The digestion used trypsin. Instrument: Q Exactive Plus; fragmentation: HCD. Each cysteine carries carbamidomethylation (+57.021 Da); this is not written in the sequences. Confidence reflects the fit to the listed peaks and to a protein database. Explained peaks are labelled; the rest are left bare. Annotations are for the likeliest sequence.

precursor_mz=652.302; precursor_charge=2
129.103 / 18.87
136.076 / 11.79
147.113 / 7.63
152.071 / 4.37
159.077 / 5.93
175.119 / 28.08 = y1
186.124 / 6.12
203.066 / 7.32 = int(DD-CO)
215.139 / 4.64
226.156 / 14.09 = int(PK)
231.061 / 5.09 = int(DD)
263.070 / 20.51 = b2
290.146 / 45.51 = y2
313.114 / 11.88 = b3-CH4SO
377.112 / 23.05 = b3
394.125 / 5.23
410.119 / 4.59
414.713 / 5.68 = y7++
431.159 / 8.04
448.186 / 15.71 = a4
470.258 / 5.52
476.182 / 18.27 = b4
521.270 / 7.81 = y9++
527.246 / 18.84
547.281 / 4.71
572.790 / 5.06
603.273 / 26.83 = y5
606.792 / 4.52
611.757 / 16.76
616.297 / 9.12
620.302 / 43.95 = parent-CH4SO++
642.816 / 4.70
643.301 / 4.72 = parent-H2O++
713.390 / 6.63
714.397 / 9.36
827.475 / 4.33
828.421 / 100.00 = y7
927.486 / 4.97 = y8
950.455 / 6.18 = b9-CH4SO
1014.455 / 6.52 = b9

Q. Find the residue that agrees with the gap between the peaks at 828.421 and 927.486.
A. The residue mass of valine (V) is 99.068, which matches the gap of 99.065.

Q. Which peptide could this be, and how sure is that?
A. M[Oxidation]DNVPKPTDDR - 0.99

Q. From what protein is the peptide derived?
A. SOUL heme-binding protein (Mp_6g15510, A0AAF6BSD3), residues 134 to 144 (not unique: other genes encoding it, 1).

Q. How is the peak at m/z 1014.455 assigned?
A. m/z 1014.455 = b9; the first 9 residues (MDNVPKPTD), charge 1+.

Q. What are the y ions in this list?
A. y1, y2, y5, y7, y8 and y9.